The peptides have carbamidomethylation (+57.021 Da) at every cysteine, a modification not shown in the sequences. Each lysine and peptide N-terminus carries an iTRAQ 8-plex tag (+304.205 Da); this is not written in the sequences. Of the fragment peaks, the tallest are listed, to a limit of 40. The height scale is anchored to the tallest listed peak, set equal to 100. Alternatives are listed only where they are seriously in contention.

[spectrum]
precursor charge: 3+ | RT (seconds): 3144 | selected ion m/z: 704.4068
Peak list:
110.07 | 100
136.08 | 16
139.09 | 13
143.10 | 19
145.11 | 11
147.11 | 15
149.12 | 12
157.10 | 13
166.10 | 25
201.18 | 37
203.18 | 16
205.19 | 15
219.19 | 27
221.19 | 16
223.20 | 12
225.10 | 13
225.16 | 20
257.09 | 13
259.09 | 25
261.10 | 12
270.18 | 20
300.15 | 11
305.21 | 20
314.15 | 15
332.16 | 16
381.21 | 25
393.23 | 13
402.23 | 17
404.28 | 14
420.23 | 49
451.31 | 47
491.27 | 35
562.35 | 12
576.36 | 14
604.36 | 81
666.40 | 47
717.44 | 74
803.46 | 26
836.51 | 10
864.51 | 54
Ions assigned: 110.07 imm(H), 225.10 internal HS, 314.15 internal FPS-H2O, 332.16 internal FPS, 393.23 y4-H2O 2+, 402.23 y4 2+, 420.23 b1, 451.31 y1, 491.27 b2, 562.35 y2-NH3, 576.36 a3, 604.36 b3, 666.40 y3, 717.44 b4, 803.46 y4, 836.51 a5, 864.51 b5
Best candidate: DALLFPSFIHSQK
Est. probability: 99%
Formula: C85[13C]14H155N23[15N]2O25
Calculated mass: 2110.2036 Da
Cleavages seen: 8 of 12
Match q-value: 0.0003
Precursor neutral mass: 2110.199 Da

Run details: Protein cleavage by trypsin. The instrument in this experiment was Q Exactive.